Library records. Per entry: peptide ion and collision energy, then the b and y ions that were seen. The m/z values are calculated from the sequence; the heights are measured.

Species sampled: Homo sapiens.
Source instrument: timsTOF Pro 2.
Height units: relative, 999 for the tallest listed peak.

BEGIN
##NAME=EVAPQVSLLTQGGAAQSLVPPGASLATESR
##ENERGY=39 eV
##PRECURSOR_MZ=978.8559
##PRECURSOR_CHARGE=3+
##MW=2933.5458
# MZ, RA, Annotation
300.155, 662, b3
391.194, 406, y3
494.757, 495, y10++
525.267, 398, b5
543.283, 999, y11++
592.817, 503, y12++
624.335, 536, b6
676.362, 329, y6
711.367, 483, b7
824.451, 390, b8
891.453, 414, y9
937.535, 183, b9
988.506, 191, y10
999.516, 41, y21++
1038.583, 325, b10
1085.559, 715, y11
1112.600, 276, y23++
1156.116, 532, y24++
1166.642, 292, b11
1184.627, 804, y12
1223.663, 199, b12
1351.722, 187, b14
1384.743, 154, y14
1422.759, 252, b15
1550.817, 118, b16
END

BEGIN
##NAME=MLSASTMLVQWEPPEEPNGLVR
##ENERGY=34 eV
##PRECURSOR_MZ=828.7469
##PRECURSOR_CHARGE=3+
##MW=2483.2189
# MZ, RA, Annotation
505.767, 999, y9++
554.293, 691, y10++
591.281, 331, b6
655.389, 485, y6
1010.527, 308, y9
1062.532, 571, b10
1107.579, 428, y10
END

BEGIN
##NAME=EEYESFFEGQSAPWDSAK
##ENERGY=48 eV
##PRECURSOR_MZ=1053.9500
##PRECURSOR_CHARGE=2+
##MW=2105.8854
# MZ, RA, Annotation
218.150, 435, y2
551.198, 530, b4
606.288, 703, y5
638.230, 441, b5
703.341, 960, y6
774.378, 625, y7
785.299, 357, b6
861.410, 218, y8
932.367, 999, b7
989.469, 447, y9
1046.490, 167, y10
1175.533, 368, y11
1322.601, 435, y12
1404.559, 692, b12
1556.702, 312, y14
END

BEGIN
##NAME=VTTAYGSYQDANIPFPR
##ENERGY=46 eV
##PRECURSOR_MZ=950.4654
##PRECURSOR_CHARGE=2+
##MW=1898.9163
# MZ, RA, Annotation
373.208, 376, b4
516.293, 999, y4
536.271, 203, b5
629.377, 148, y5
743.420, 177, y6
814.457, 174, y7
843.388, 269, b8
929.484, 240, y8
1057.542, 168, y9
1364.659, 249, y12
END

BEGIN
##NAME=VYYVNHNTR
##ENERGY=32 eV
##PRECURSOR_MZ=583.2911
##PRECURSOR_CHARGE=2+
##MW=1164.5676
# MZ, RA, Annotation
426.202, 949, b3
527.268, 941, y4
641.311, 809, y5
740.380, 859, y6
903.443, 735, y7
1066.506, 999, y8
END

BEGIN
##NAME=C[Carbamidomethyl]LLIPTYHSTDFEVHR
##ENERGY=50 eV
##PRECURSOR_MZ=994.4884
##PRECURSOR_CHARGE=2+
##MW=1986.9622
# MZ, RA, Annotation
274.122, 695, b2
387.206, 952, b3
500.290, 804, b4
687.357, 343, y5
903.432, 999, y7
990.464, 648, y8
1127.523, 890, y9
END

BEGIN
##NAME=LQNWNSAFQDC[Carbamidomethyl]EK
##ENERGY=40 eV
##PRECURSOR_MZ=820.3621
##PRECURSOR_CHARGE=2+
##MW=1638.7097
# MZ, RA, Annotation
436.186, 701, y3
542.272, 370, b4
551.213, 612, y4
656.315, 427, b5
826.340, 709, y6
897.377, 637, y7
1098.452, 999, y9
END

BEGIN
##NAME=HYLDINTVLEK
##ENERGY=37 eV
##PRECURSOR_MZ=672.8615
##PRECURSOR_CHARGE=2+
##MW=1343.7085
# MZ, RA, Annotation
301.130, 999, b2
389.239, 364, y3
488.308, 549, y4
529.241, 377, b4
589.356, 385, y5
642.325, 544, b5
703.398, 254, y6
756.367, 262, b6
816.483, 233, y7
857.415, 287, b7
931.509, 299, y8
1044.594, 377, y9
1069.568, 307, b9
1207.657, 332, y10
END

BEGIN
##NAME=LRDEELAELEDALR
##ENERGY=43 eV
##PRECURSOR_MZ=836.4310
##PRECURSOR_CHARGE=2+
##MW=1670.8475
# MZ, RA, Annotation
359.240, 435, y3
474.267, 613, y4
603.310, 515, y5
643.305, 355, b5
716.394, 999, y6
845.436, 294, y7
916.473, 515, y8
956.468, 306, b8
1198.595, 478, b10
1313.622, 533, b11
END

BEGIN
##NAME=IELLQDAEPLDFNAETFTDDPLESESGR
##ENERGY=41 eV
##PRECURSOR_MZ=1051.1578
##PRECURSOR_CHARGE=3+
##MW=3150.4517
# MZ, RA, Annotation
243.134, 999, b2
319.172, 491, y3
535.247, 999, y5
664.290, 393, y6
783.425, 410, b7
874.427, 975, y8
912.467, 934, b8
989.453, 884, y9
1104.480, 745, y10
1120.503, 843, y20++
1122.604, 622, b10
1205.528, 614, y11
1384.699, 303, b12
1453.644, 188, y13
1582.687, 197, y14
END